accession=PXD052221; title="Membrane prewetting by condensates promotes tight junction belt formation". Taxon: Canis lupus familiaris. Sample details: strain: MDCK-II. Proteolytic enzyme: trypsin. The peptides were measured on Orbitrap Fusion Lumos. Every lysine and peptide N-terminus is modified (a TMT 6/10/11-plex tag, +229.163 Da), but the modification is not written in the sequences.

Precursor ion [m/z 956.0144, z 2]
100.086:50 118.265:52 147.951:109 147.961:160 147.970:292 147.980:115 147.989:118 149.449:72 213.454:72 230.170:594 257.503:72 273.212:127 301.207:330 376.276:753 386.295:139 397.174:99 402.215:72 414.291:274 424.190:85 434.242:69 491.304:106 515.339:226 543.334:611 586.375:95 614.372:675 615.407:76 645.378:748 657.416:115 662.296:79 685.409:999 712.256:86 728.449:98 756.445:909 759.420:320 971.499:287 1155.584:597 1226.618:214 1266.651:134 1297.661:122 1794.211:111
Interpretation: ALEAAAPSPDNPGDK (confidence 0.99)
Modifications: only the fixed ones | Elemental formula: C77[13C]8H137N19[15N]2O28 | Mass error: -0.4 ppm | Stretches of unproven order: P7-S8, P9-D10, P12-G13
Peak assignments:
100.086 50 none
118.265 52 none
147.951 109 none
147.961 160 none
147.970 292 none
147.980 115 none
147.989 118 none
149.449 72 none
213.454 72 none
230.170 594 tag ion
257.503 72 none
273.212 127 a_1
301.207 330 b_1
376.276 753 y_1
386.295 139 a_2
397.174 99 PSPD internal
402.215 72 none
414.291 274 b_2
424.190 85 none
434.242 69 none
491.304 106 y_2
515.339 226 a_3
543.334 611 b_3
586.375 95 a_4
614.372 675 b_4
615.407 76 none
645.378 748 y_4
657.416 115 a_5
662.296 79 none
685.409 999 b_5
712.256 86 none
728.449 98 a_6
756.445 909 b_6
759.420 320 y_5
971.499 287 y_7
1155.584 597 y_9
1226.618 214 y_10
1266.651 134 b_11
1297.661 122 y_11
1794.211 111 none